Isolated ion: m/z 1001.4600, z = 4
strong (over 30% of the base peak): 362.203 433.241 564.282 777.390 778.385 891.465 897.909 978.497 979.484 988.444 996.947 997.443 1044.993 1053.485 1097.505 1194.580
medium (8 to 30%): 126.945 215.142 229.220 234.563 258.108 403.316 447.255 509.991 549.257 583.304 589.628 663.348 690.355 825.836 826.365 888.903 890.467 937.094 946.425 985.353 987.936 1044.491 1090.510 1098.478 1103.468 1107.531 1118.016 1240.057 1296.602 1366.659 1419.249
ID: EDNTFKDRPSESDELQTIQEDSAATSESLDVMASQK via the M+1 peak (prob. 85%); else EDNTFKDRPSESDELQTIQ[+0.9840]EDSAATSESLDVMASQK (prob. 5%)
Modifications: none | Formula: C163H261N45O70S | Calculated monoisotopic mass: 4000.7968 Da | Explained intensity: 60% | Bonds covered: 14 of 35 | Protein's organism: Homo sapiens | Residues the ladder does not order: E1-E14, L15-Q16, Q19-A23, A24-T25, S34-K36
Labelled peaks (best match): 215.142 = internal-TI, 258.108 = internal-QE, 362.203 = y3, 433.241 = y4, 564.282 = y5, 663.348 = y6, 778.385 = y7, 825.836 = b14^2, 891.465 = y8, 946.425 = b16^2, 978.497 = y9, 987.936 = b17-H2O^2, 988.444 = b8-H2O, 996.947 = b17^2, 997.443 = b17^2 M+1, 1044.491 = b18-H2O^2, 1044.993 = b18-H2O^2 M+1, 1053.485 = b18^2, 1090.510 = y10-NH3, 1107.531 = y10, 1194.580 = y11, 1366.659 = y13

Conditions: Biological source: Homo sapiens. Proteolysis was carried out with trypsin. Frag. method: HCD.